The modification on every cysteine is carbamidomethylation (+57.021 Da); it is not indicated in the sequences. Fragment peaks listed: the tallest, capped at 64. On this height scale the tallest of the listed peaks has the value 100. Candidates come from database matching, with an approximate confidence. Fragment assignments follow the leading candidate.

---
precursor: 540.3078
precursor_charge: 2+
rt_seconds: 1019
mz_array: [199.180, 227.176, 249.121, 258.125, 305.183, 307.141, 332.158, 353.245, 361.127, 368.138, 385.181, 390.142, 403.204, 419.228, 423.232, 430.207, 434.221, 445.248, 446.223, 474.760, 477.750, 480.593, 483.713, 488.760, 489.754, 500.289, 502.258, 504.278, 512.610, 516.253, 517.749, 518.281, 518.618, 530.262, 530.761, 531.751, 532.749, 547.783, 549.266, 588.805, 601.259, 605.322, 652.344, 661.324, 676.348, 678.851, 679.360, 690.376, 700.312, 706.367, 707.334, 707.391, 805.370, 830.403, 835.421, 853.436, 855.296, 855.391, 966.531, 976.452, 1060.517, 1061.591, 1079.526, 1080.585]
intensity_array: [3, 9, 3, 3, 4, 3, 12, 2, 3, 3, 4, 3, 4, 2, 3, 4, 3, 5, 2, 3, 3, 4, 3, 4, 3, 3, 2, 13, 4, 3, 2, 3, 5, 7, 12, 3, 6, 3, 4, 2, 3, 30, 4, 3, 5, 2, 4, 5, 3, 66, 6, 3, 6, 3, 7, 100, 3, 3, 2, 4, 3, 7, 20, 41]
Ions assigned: a2 (199.180), b2 (227.176), y3 (423.232), y8-H2O^2+ (474.760), y7-H2O (835.421), y7 (853.436), y8 (966.531)
Call: IIDTLTTFR
How sure: likely, 80%

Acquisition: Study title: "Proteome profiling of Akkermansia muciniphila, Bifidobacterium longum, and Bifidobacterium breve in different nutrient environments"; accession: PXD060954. Species: Akkermansia muciniphila ATCC BAA-835. The sample: strain: ATCC BAA-835; treatment: monoculture; medium: BHI base medium; material: cell pellet; time: 24 h. The digesting enzyme was trypsin. The instrument in this experiment was timsTOF Pro.